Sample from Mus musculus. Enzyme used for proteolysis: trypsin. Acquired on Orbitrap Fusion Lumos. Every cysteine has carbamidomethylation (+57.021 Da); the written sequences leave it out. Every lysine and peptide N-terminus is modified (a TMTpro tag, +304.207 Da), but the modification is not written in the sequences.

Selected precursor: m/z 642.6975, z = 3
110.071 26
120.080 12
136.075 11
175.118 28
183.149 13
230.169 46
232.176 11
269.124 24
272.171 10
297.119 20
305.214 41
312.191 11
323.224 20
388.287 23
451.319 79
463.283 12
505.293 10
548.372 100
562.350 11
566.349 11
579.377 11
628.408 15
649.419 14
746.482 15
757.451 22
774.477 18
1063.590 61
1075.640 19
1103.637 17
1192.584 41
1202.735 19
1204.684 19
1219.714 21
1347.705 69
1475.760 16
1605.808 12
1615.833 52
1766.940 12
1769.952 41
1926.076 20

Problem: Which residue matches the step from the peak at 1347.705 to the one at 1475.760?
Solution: Observed difference: 128.055. Matching residue: glutamine (Q). Residue mass: 128.059.

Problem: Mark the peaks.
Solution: y1 +K 451.32, y2 +Q 579.38, b3^2 +RIA 323.22, b4 +E 774.48, b7 +LSE 1103.64, b9 +ED 1347.71, b10 +Q 1475.76, y2-NH3 562.35, b3-NH3 628.41, b4-NH3 757.45, a4 746.48, a7 1075.64, prec 1926.08, cleaved tag 305.21

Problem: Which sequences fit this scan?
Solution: RIAELSEEDQK (prob. 0.99)

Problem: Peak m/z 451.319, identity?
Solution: Peak m/z 451.319 -> y1: the last residue (K), charge 1+.

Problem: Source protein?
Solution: GTP-binding protein 4 (Gtpbp4, Q99ME9), residues 295 to 305.

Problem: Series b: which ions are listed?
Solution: b3, b4, b7, b9 and b10.

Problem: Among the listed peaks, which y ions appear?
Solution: y1 and y2.